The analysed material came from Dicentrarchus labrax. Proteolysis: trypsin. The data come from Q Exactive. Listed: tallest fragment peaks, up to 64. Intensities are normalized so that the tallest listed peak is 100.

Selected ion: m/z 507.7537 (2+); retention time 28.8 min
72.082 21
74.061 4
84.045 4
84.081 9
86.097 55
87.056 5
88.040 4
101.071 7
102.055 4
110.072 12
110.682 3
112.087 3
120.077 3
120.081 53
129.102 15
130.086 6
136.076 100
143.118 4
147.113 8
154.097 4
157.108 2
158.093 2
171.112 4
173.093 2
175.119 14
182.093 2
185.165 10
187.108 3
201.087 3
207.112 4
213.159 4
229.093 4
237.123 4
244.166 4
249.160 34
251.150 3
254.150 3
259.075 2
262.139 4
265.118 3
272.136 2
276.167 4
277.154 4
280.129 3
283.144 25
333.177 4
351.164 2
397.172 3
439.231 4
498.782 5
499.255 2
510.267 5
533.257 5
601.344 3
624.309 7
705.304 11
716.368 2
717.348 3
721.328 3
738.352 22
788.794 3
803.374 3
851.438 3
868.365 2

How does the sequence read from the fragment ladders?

Taking the precursor at m/z 507.7537 with its charge of 2+, we get a neutral mass of 1013.493 Da.

For the y series, read from the C-terminus and start from water plus a proton (19.018):
y1 175.119: +156.101 = R
y2 276.167: +101.048 = T
y3 439.231: +163.064 = Y
y4 510.267: +71.036 = A
y5 624.309: +114.042 = N
y6 738.352: +114.043 = N
y7 851.438: +113.086 = L/I
The whole peptide (MH+) lies 163.06 above the last y ion, matching Y

Peptide: YLNNAYTR | calculated mass: 1013.493 Da. Caveat: nothing in these steps tells L from I.

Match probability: 0.99
Fragment matches: [(74.061, "imm T"), (86.097, "imm L/I"), (87.056, "imm N"), (112.087, "imm R-NH3"), (136.076, "imm Y"), (157.108, "y1-H2O"), (158.093, "y1-NH3"), (175.119, "y1"), (229.093, "int NN"), (237.123, "int YT-CO"), (249.160, "a2"), (265.118, "int YT"), (276.167, "y2"), (277.154, "b2"), (439.231, "y3"), (510.267, "y4"), (624.309, "y5"), (721.328, "b6-H2O"), (738.352, "y6"), (851.438, "y7")]